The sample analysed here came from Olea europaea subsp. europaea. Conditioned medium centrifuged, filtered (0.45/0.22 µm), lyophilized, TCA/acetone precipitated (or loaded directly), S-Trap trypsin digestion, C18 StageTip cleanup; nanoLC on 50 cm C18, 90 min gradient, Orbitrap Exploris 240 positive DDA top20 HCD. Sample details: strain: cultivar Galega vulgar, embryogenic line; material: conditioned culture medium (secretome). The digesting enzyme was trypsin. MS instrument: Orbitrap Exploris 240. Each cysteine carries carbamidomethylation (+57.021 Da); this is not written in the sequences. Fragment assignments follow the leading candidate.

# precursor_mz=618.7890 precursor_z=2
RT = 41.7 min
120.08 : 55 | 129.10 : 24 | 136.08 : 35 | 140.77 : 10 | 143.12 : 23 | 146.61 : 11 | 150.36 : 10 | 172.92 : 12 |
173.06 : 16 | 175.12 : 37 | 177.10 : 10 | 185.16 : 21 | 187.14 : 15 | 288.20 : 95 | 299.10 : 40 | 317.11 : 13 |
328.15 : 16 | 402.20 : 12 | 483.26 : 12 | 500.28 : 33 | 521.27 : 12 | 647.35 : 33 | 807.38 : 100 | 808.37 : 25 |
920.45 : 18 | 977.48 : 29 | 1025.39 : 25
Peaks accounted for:
| m/z | ion |
|---|---|
| 175.12 | y1 |
| 288.20 | y2 |
| 500.28 | y4 |
| 647.35 | y5 |
| 807.38 | y6 |
| 920.45 | y7 |
| 977.48 | y8 |
| 173.06 | b2 |
| 317.11 | b4 |
| 483.26 | y4-17 |
| 299.10 | b4-18 |
| 120.08 | F immonium |
Assignment: DGSGICFPDLR [99%]
PTMs: only the fixed ones | Elemental formula: C52H81N15O18S | Calculated monoisotopic mass: 1235.5605 Da | Error: +2.4 ppm | Share of listed intensity explained: 65% | Cleavages seen: 8 of 10 | Species: Olea europaea | Neutral mass: 1235.563 Da | Residues whose order the peaks leave open: D1-G2, P8-D9